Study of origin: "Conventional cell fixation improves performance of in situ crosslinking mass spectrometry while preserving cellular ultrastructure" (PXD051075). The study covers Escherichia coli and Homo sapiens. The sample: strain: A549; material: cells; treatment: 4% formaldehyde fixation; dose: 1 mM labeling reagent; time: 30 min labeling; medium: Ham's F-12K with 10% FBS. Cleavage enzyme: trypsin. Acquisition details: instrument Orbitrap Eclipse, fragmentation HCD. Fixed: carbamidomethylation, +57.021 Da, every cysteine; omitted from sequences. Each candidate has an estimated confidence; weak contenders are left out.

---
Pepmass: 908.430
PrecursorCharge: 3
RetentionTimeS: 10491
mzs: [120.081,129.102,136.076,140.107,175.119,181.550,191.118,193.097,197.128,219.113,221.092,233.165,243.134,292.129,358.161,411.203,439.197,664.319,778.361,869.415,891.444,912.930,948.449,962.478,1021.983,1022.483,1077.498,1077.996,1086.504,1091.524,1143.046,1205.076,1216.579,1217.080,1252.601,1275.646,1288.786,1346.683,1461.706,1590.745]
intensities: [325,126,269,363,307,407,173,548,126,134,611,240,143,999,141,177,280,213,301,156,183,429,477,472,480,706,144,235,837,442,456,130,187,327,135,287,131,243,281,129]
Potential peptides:
#1 GYAFIEFASFEDAK[Propionyl]EALNSCNKR (prob. 0.90)
Mods: propionylation on K14; Elemental formula: C121H179N31O39S; Intensity explained: 86%; Bonds covered: 18 of 22; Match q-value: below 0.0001
Fragment ions: imm. F (120.081); imm. Y (136.076); y1 (175.119); int AF-CO (191.118); a2 (193.097); int AF (219.113); b2 (221.092); int IE (243.134); b3 (292.129); a4 (411.203); b4 (439.197); y5 (664.319); y6 (778.361); y14²⁺ (869.415); y7 (891.444); y15²⁺ (912.930); y16²⁺ (948.449); y8 (962.478); y17²⁺ (1021.983); y17²⁺+i (1022.483); y18-H2O²⁺ (1077.498); y18-NH3²⁺ (1077.996); y18²⁺ (1086.504); y9 (1091.524); y19²⁺ (1143.046); y20²⁺ (1216.579); y20²⁺+i (1217.080); y10 (1275.646); y11 (1346.683); y12 (1461.706); y13 (1590.745)